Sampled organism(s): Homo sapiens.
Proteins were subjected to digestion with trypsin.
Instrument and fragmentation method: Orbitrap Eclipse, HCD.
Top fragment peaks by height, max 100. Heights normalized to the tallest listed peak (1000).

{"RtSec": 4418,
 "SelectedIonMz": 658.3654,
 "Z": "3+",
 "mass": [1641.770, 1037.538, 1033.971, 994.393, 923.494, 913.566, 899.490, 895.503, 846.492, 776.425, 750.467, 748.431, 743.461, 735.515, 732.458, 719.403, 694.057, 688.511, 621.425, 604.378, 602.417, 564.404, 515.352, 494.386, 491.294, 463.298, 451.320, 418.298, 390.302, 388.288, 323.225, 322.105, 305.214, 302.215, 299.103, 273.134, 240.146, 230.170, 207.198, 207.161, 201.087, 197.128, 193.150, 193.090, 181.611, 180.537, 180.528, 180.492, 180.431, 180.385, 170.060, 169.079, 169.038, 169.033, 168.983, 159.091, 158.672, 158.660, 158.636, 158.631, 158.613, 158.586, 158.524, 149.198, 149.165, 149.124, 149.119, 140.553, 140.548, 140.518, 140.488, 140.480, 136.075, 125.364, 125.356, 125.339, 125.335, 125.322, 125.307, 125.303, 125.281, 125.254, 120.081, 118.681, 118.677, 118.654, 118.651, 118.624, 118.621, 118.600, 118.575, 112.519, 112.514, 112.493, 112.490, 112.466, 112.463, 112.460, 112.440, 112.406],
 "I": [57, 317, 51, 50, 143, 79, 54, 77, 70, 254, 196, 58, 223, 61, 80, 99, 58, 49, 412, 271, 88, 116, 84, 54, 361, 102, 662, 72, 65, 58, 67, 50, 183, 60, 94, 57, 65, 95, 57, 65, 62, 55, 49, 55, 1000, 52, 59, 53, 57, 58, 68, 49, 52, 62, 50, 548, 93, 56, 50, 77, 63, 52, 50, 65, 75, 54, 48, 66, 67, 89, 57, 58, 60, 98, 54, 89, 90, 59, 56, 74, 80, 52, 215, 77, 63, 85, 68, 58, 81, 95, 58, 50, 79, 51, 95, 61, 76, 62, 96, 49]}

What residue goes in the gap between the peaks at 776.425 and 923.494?
The gap comes to 147.069. The residue that fits is phenylalanine (F), residue mass 147.068.

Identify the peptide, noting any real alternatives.
[TMTpro]-WLN[Deamidated]GFNWEGLK[TMTpro]
Confidence in the match: 0.99
Close rivals: none

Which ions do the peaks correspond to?
F immonium: 120.081
W immonium: 159.091
cleaved tag: 305.214
y1: 451.320
a1: 463.298
b1: 491.294
y2: 564.404
b2: 604.378
y3: 621.425
b3: 719.403
y4-H2O: 732.458
a4: 748.431
y4: 750.467
b4: 776.425
a5: 895.503
b5: 923.494
b6: 1037.538

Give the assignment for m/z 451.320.
You are looking at y1 at m/z 451.320, which corresponds to the last residue (K), charge 1+.

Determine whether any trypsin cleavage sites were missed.
Zero.

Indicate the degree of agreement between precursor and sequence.
Theoretical m/z = 658.3641, thus error = +2.0 ppm.

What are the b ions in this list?
b1, b2, b3, b4, b5 and b6.